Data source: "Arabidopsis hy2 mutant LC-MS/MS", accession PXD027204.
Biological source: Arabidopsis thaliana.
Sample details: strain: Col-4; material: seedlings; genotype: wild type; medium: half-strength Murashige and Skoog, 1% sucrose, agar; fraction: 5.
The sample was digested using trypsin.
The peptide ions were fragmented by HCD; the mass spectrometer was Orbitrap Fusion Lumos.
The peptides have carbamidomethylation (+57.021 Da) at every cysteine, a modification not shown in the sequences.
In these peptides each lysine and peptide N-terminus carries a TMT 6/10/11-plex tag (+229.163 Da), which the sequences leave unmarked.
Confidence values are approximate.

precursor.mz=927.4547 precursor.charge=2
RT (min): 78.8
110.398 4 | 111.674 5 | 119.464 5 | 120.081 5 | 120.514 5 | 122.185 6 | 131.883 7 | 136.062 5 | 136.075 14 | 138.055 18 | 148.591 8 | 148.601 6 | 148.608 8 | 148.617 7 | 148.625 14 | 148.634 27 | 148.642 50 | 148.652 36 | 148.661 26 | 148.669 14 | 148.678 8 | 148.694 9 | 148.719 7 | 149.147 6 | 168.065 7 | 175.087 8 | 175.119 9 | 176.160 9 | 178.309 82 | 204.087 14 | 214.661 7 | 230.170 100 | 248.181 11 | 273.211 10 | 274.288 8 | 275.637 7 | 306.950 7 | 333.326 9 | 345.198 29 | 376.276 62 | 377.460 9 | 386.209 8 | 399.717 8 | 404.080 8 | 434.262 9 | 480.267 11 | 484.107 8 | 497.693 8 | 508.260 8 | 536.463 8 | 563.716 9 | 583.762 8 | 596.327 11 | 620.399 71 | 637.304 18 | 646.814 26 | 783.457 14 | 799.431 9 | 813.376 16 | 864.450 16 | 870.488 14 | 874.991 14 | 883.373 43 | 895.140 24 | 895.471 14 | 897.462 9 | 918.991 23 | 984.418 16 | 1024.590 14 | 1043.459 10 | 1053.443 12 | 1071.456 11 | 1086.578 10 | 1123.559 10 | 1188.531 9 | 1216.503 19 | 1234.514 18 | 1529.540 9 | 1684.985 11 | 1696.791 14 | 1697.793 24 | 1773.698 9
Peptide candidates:
- DYEMDTSYPFK	99%
Bond coverage: 9 of 10 | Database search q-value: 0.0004 | Measured neutral mass: 1852.895 Da
Fragment assignments: 230.170 = whole tag; 620.399 = y3; 376.276 = y1; 883.373 = b5; 345.198 = b1; 1216.503 = b8-18; 637.304 = b3; 1234.514 = b8; 984.418 = b6; 136.075 = Imm-Y; 870.488 = y5; 783.457 = y4; 1053.443 = b7-18; 480.267 = a2; 1071.456 = b7; 1086.578 = y7; 1043.459 = a7; 508.260 = b2; 120.081 = Imm-F